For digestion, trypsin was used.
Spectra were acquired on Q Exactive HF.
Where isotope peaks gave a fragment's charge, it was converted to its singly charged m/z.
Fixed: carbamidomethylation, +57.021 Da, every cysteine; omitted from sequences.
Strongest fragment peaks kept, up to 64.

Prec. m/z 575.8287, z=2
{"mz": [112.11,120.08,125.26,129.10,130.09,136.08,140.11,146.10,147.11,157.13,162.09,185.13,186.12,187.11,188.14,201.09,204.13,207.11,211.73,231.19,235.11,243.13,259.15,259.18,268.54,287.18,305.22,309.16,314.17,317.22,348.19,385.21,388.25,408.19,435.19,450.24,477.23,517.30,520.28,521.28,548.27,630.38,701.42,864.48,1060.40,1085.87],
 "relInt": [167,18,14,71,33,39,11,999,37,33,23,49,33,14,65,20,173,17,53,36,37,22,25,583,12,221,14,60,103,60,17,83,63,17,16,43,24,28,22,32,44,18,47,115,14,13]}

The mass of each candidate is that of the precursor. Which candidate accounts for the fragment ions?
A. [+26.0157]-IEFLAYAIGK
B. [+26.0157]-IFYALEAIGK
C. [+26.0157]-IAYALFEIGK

B fits best.

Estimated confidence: fairly high
Annotation: {"a1": 112.11, "imm. F": 120.08, "y1-H2O": 129.10, "y1-NH3": 130.09, "imm. Y": 136.08, "b1": 140.11, "y1": 147.11, "int. AL-CO": 157.13, "int. AL": 185.13, "y2-H2O": 186.12, "y2-NH3": 187.11, "int. EA": 201.09, "y2": 204.13, "int. YA-CO": 207.11, "int. YA": 235.11, "int. LE": 243.13, "y5²⁺": 259.15, "a2": 259.18, "b2": 287.18, "int. ALE": 314.17, "y3": 317.22, "int. YAL": 348.19, "int. ALEA": 385.21, "y4": 388.25, "b3": 450.24, "int. YALE": 477.23, "y5": 517.30, "b4": 521.28, "y6": 630.38, "y7": 701.42, "y8": 864.48}